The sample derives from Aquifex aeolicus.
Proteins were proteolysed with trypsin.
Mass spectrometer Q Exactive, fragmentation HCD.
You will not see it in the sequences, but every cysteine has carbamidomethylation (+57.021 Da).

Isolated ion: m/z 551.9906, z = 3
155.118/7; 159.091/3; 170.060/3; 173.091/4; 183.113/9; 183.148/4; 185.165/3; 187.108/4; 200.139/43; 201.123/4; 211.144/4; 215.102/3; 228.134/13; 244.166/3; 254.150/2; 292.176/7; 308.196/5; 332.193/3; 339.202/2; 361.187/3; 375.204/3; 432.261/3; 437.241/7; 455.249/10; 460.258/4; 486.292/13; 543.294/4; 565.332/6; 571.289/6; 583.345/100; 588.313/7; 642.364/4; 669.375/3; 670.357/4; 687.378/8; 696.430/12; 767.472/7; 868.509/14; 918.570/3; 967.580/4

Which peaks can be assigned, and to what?
m/z 583.345: y5
m/z 200.139: a2
m/z 868.509: y8
m/z 228.134: b2
m/z 486.292: y4
m/z 696.430: y6
m/z 183.113: int(VT-H2O)
m/z 687.378: b7
m/z 767.472: y7
m/z 292.176: y5²⁺
m/z 437.241: int(PPIE)
m/z 588.313: b6
m/z 565.332: y5-H2O
m/z 571.289: b6-NH3
m/z 308.196: int(IPP)
m/z 201.123: int(VT)
m/z 967.580: y9
m/z 670.357: b7-NH3
m/z 211.144: int(IP)
m/z 173.091: int(TA)
m/z 183.148: int(IP-CO)
m/z 361.187: int(FGVG)
m/z 375.204: b3
m/z 669.375: b7-H2O

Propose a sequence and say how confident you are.
NIFGVGVVTAIPPIEK
ID confidence: 0.99

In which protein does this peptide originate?
Sulfide-quinone reductase (sqr, O67931), residues 288 to 303.

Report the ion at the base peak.
At m/z 583.345 the ion is y5, which denotes the last 5 residues (PPIEK), charge 1+.